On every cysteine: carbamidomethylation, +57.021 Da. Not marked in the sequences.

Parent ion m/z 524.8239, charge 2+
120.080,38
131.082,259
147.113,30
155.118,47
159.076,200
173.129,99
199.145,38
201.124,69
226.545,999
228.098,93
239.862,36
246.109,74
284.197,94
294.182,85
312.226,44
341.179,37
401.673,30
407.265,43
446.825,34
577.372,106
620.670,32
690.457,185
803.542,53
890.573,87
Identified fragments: 147.113 = y1 +K; 294.182 = y2 +F; 407.265 = y3 +L; 577.372 = y5 +GL; 690.457 = y6 +L; 803.542 = y7 +I; 890.573 = y8 +S; 159.076 = b2 +SA; 246.109 = b3 +S; 228.098 = b3-H2O; 341.179 = b4-H2O; 131.082 = a2; 173.129 = int. SI-CO; 201.124 = int. SI; 284.197 = int. ILG; 120.080 = immonium F
Putative peptide: SASILGLLFK
Confidence: 99%
Other contenders: -
Theoretical neutral mass: 1047.6328 Da | Intensity explained: 55% | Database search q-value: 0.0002 | From protein: NAD-binding protein (FOMPIDRAFT_69056, S8G4H9) | Location: 164-173

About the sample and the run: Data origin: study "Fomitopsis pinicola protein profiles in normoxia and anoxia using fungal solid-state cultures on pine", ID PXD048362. The sample is from Fomitopsis pinicola. The protease used was trypsin. Which instrument? Orbitrap Exploris 480.